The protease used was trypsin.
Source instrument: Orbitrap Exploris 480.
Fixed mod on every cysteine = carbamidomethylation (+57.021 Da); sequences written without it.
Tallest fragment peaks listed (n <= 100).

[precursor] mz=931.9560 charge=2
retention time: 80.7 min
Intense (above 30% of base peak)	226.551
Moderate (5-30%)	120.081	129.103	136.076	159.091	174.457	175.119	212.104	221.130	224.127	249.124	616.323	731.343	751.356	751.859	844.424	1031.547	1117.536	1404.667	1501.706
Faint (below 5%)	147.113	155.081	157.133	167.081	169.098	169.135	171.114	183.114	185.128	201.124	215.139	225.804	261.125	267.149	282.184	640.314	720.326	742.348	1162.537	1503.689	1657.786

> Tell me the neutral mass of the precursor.
Neutral mass = 2 × (m/z − 1.00728) = 1861.897 Da.

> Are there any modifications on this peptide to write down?
None to report.

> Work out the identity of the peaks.
120.081 immonium F, 1501.706 y(13), 249.124 b(2), 175.119 y(1), 221.130 a(2), 1117.536 y(9), 844.424 y(7), 751.859 y(13)^2 13C, 159.091 immonium W, 751.356 y(13)^2, 616.323 y(5), 731.343 y(6), 1404.667 y(12), 742.348 y(13)-H2O^2

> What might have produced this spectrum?
TFIPGTESWLDVNNNR
Estimated confidence: confident, 99%

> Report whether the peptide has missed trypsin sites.
Missed cleavages: none.

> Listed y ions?
y1, y5, y6, y7, y9, y12 and y13.